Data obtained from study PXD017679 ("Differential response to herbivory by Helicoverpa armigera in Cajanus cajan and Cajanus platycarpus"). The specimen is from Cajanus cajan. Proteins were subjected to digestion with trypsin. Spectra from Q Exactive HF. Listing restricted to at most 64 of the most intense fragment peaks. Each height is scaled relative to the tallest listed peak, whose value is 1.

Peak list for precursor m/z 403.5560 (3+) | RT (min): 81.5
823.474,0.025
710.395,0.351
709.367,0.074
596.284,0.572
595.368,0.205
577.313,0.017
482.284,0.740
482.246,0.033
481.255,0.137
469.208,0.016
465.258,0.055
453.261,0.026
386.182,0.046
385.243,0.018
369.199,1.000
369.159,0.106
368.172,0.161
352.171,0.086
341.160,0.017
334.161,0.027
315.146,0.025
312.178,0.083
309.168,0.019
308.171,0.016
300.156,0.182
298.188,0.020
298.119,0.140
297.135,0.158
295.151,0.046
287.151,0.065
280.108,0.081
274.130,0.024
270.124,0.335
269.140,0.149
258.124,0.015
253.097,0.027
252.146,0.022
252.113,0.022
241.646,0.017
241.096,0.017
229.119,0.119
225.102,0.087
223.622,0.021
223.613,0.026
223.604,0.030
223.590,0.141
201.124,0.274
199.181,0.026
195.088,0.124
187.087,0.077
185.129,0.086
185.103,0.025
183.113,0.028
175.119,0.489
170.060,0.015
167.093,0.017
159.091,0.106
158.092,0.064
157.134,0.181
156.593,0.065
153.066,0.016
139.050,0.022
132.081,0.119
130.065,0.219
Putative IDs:
* QWALDILGHR 0.99
Error: -0.0 ppm; Share of listed intensity explained: 78%; Bond coverage: 8 of 9; Neutral mass: 1207.646 Da
Identified fragments: y2++ (156.593) | internal AL-CO (157.134) | y1-NH3 (158.092) | Imm-W (159.091) | internal GH-CO (167.093) | y1 (175.119) | y3++ (185.103) | internal AL (185.129) | internal GH (195.088) | internal LD-CO (201.124) | internal LD (229.119) | y4++ (241.646) | internal WA (258.124) | a2 (287.151) | y2-NH3 (295.151) | b2-H2O (297.135) | b2-NH3 (298.119) | y5++ (298.188) | internal ALD (300.156) | internal LGH (308.171) | y2 (312.178) | b2 (315.146) | y3-NH3 (352.171) | b3-H2O (368.172) | b3-NH3 (369.159) | y3 (369.199) | b3 (386.182) | y4-NH3 (465.258) | b4-H2O (481.255) | b4-NH3 (482.246) | y4 (482.284) | y5 (595.368) | b5-H2O (596.284) | b6-H2O (709.367) | y6 (710.395) | y7 (823.474)